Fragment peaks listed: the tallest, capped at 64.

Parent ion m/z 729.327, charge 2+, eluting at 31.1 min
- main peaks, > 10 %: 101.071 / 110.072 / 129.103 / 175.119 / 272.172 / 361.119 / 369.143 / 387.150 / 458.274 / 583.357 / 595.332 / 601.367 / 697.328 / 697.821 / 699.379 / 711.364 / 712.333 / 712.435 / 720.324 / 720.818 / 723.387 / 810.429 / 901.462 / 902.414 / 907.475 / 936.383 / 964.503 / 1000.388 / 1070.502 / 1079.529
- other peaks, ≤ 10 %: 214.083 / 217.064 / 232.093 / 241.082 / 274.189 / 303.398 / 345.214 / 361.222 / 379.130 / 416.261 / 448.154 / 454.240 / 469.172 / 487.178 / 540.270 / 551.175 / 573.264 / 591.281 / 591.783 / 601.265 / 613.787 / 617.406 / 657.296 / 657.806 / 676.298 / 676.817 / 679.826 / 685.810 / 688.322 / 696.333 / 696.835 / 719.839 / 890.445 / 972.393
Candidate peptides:
* SGSM(ox)D(cam)PSGAHPSVR, probability 90%
Chemical formula: C57H92N20O23S | Bond coverage: 12 of 13 | Protein's organism: Homo sapiens | Measured neutral mass: 1456.639 Da | Stretches of unproven order: G8-A9
Fragment ions: 907.475: y(9); 458.274: y(4); 175.119: y(1); 697.328: precursor-64^2; 1079.529: y(10); 595.332: y(5); 1000.388: b(10); 720.818: precursor-17^2; 720.324: precursor-18^2; 110.072: imm(H); 810.429: y(8); 723.387: y(7); 936.383: b(10)-64; 361.119: b(4)-18; 613.787: y(11)^2; 274.189: y(2); 214.083: b(3)-18; 685.810: y(13)^2; 379.130: b(4); 676.817: y(13)-18^2; 657.296: y(12)^2; 551.175: b(5); 454.240: y(9)^2; 361.222: y(3); 232.093: b(3); 890.445: y(9)-17; 540.270: y(10)^2; 972.393: a(10); 487.178: b(5)-64

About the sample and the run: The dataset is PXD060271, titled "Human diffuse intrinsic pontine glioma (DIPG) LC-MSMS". Sample: Homo sapiens. Sample conditions: material: cells; extract: anti-Flag immunoprecipitation. Digestion enzyme: trypsin. Fragment spectra were generated by HCD and measured on Q Exactive HF.